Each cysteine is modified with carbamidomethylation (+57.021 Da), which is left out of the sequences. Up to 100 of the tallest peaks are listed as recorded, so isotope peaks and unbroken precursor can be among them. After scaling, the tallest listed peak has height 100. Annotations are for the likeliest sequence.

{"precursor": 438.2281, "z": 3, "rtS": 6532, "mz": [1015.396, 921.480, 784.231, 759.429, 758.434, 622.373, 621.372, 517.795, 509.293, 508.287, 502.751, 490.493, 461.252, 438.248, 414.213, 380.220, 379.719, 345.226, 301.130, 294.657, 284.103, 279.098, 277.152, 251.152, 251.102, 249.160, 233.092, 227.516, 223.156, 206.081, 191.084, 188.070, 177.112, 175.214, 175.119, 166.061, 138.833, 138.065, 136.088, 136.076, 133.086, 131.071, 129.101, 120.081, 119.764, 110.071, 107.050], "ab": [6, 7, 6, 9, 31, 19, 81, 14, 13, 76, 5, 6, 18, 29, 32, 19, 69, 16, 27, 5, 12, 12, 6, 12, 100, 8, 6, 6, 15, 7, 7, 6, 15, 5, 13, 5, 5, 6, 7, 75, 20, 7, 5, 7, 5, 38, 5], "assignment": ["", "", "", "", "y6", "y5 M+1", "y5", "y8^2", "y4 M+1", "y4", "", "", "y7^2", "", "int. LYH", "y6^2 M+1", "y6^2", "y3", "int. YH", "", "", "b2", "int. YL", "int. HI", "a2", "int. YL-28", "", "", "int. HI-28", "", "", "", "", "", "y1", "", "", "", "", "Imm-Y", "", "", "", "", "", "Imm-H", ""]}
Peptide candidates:
* DYLYHIYGLR: 99%
Mods: none
Chemical formula: C63H89N15O16
Calculated monoisotopic mass: 1311.6612 Da
Precursor error: +1.0 ppm
Explained intensity: 77%
Bonds covered: 7 of 9
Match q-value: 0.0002
Protein match: Large ribosomal subunit protein uL23m (MRP20, P32387)
Observed mass: 1311.662 Da

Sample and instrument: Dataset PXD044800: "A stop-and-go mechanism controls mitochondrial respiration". The sample derives from Saccharomyces cerevisiae. Sample details: material: mitochondria. Digested with trypsin. Tandem mass spectra were obtained on Orbitrap Exploris 480.